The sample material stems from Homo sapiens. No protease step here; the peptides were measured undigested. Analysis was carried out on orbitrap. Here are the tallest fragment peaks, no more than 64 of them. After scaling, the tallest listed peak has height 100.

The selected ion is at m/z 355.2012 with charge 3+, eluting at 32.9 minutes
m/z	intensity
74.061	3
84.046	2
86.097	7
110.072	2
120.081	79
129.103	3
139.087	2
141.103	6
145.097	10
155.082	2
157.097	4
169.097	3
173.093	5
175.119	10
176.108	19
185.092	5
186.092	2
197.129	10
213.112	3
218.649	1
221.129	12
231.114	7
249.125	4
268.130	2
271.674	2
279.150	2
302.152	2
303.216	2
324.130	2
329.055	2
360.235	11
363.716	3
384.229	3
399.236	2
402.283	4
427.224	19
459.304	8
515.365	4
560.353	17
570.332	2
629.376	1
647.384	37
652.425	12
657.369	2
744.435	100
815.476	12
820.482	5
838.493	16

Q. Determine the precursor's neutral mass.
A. That works out to 1062.582 Da: (m/z − 1.00728) × 3.

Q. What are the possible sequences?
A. FTAPSTVGKR (confidence 99%)

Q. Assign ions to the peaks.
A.
mz,ion
74.061,imm T
120.081,imm F
129.103,internal-VG-CO
141.103,internal-AP-CO
145.097,internal-TA-CO
155.082,internal-TA-H2O
157.097,internal-VG
169.097,internal-AP
173.093,internal-TA
175.119,y(1)
185.092,internal-PS
221.129,a(2)
231.114,b(2)-H2O
249.125,b(2)
271.674,y(5)-H2O++
302.152,b(3)-H2O
303.216,y(2)
360.235,y(3)
363.716,y(7)-H2O++
399.236,y(8)-H2O++
459.304,y(4)
560.353,y(5)
629.376,y(6)-H2O
647.384,y(6)
744.435,y(7)
815.476,y(8)

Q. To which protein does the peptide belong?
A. Poly(A)-specific ribonuclease PARN (PARN, O95453), residues 558 to 567.

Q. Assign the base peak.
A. m/z 744.435 is y(7): the last 7 residues (PSTVGKR), charge 1+.

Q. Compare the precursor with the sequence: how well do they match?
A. Taking 355.2013 as the calculated m/z, the error equals -0.4 ppm.